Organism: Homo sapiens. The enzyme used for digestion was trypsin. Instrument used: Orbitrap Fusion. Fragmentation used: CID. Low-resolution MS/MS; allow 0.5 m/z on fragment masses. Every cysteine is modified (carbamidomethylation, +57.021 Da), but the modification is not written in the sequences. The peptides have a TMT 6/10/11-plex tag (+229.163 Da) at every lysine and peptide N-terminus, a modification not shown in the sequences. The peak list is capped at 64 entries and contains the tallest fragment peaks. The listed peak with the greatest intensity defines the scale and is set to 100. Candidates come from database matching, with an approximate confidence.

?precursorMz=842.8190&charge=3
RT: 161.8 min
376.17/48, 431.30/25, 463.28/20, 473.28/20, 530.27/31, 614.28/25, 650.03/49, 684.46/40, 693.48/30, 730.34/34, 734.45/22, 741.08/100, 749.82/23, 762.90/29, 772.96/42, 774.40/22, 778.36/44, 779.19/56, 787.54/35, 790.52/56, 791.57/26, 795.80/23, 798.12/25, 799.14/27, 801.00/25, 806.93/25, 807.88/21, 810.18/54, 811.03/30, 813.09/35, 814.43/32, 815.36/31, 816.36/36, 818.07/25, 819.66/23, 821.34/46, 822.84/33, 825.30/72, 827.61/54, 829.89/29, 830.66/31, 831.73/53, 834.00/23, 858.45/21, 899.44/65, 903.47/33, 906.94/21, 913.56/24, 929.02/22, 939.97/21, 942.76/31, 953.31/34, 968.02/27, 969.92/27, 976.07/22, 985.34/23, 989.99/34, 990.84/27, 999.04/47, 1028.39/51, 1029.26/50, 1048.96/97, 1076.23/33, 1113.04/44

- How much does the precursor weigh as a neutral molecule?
  Evaluating 3 × (m/z − 1.00728) gives 2525.435 Da.

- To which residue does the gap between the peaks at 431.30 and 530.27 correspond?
  Taking the difference yields 98.97, in agreement with valine (V), residue mass 99.07.

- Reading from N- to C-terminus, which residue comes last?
  R, arginine.

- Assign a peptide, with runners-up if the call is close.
  AVHFGLPYLASLGIQSLVQQR
Estimated confidence: almost certain, 99%

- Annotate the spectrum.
  431.30 (y3), 530.27 (y4), 614.28 (b9^2+), 650.03 (b10^2+ or y12^2+), 684.46 (b4 or b11-18^2+), 693.48 (b11^2+), 730.34 (y6), 749.82 (b12^2+), 778.36 (b13^2+), 858.45 (y7), 899.44 (b15^2+), 942.76 (b16^2+), 999.04 (b17^2+), 1028.39 (y9), 1048.96 (b18^2+)

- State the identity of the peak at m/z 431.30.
  Assignment for m/z 431.30: y3, i.e. the last 3 residues (QQR), charge 1+.